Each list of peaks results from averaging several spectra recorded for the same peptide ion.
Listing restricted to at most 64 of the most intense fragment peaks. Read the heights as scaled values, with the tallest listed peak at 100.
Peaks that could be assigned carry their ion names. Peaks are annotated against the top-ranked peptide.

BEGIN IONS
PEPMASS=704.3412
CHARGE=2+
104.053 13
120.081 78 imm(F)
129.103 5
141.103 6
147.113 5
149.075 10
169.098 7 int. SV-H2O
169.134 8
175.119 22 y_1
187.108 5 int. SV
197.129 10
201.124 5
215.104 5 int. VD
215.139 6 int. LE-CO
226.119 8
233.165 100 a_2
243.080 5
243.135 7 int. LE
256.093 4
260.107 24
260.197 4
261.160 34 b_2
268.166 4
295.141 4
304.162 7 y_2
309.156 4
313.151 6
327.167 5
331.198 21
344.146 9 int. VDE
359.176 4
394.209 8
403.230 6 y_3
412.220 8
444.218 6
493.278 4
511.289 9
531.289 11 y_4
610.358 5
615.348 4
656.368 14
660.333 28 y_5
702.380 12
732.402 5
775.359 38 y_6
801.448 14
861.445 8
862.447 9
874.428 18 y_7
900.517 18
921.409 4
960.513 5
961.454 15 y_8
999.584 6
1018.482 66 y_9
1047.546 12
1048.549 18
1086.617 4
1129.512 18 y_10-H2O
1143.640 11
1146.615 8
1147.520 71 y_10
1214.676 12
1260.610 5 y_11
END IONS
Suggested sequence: FLEGSVDEQVER
How sure: confident
Other contenders: -
Mods: none; Calculated monoisotopic mass: 1406.6678 Da; Explained intensity: 61%; Bond coverage: 11 of 11; Order not shown by the fragments: none

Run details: Species of origin: Escherichia coli. Peptides were fragmented with HCD.